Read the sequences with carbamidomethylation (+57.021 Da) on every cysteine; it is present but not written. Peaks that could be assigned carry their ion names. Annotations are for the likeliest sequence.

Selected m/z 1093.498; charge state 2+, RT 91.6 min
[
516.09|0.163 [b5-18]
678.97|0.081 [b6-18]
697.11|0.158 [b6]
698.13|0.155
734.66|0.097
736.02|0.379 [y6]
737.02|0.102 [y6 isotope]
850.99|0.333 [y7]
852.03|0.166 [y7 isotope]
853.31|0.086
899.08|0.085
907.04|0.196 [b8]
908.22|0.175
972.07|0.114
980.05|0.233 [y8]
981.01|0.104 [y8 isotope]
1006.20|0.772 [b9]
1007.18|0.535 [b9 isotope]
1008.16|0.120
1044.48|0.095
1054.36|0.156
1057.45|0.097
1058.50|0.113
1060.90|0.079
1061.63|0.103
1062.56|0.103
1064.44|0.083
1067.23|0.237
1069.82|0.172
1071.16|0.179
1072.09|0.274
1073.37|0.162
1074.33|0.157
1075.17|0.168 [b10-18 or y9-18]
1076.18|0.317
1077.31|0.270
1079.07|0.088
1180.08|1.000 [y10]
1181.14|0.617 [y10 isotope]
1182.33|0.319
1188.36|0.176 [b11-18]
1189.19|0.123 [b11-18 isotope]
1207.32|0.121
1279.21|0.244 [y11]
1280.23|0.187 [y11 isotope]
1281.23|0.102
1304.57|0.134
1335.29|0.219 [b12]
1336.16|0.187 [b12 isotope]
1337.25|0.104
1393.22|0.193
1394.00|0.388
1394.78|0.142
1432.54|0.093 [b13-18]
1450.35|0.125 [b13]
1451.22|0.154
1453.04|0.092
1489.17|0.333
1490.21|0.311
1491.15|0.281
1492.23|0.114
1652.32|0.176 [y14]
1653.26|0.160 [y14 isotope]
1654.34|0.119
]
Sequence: SFVAEYPIVSIEDPFDQDD
Confidence: 30%
Not ruled out: something unlisted (prob. 70%)
Precursor neutral mass: 2184.981 Da

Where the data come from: Proteolysis: trypsin. The data were collected using CID fragmentation. Fragment tolerance: 0.5 m/z.